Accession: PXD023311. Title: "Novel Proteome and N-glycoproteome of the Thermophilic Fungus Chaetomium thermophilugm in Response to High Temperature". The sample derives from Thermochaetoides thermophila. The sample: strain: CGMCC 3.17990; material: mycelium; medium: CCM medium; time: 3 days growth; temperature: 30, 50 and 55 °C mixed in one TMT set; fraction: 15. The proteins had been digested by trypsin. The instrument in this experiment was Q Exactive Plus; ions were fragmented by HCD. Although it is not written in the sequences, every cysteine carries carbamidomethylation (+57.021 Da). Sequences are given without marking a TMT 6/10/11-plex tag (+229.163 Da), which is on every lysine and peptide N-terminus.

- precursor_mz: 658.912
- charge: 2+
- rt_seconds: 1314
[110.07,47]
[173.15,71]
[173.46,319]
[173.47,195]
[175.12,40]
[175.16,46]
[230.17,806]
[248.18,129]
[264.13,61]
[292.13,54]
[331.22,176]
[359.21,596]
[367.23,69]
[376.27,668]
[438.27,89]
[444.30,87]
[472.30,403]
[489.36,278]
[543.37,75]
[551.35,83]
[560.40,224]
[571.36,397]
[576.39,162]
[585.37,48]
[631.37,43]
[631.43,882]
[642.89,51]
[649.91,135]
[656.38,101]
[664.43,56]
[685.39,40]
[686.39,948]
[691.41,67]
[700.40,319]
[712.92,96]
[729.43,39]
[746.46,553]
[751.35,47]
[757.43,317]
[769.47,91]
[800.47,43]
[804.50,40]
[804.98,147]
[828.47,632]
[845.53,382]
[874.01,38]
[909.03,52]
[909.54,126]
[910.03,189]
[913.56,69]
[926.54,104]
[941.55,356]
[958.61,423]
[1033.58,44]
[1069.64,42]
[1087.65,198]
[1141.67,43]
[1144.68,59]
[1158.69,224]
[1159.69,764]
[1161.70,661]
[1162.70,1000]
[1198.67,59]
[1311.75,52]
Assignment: ELVDAAIK (0.99)
PTMs: only the fixed ones; Share of listed intensity explained: 58%; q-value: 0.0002; Protein match: Fe2OG dioxygenase domain-containing protein (CTHT_0064990, G0SG45); Taxon: Chaetomium thermophilum; Precursor neutral mass: 1315.809 Da; Residues the ladder does not order: none
Fragment annotation: {"376.27": "y(1)", "489.36": "y(2)", "560.40": "y(3)", "631.43": "y(4)", "746.46": "y(5)", "845.53": "y(6)", "958.61": "y(7)", "359.21": "b(1)", "472.30": "b(2)", "571.36": "b(3)", "686.39": "b(4)", "757.43": "b(5)", "828.47": "b(6)", "941.55": "b(7)", "729.43": "y(5)-NH3", "331.22": "a(1)", "444.30": "a(2)", "543.37": "a(3)", "800.47": "a(6)", "913.56": "a(7)", "649.91": "p-H2O^2+", "230.17": "cleaved tag"}